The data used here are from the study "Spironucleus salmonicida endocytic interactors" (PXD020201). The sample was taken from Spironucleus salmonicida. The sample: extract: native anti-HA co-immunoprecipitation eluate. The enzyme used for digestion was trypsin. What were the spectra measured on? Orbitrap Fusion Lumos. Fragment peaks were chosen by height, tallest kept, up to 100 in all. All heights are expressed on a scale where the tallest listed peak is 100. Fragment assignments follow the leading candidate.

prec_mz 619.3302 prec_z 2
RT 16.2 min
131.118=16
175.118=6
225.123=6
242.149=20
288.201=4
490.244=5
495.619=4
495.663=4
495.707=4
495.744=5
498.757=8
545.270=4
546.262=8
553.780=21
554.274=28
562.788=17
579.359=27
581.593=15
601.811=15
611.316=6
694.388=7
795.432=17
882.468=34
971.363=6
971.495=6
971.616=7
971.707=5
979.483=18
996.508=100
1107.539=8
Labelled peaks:
- 175.118: y1
- 225.123: b2-NH3
- 242.149: b2
- 288.201: y2
- 490.244: y8-NH3(2+)
- 498.757: y8(2+)
- 553.780: y9-H2O(2+)
- 554.274: y9-NH3(2+)
- 562.788: y9(2+)
- 579.359: y4
- 694.388: y5
- 795.432: y6
- 882.468: y7
- 979.483: y8-NH3
- 996.508: y8
- 1107.539: y9-NH3
Proposed sequence: LQNSTDKYIR
Est. probability: 99%
Lower-ranked matches: none
Mods: none | Precursor mass error: -0.3 ppm | Explained intensity: 75% | Stretches of unproven order: K7-Y8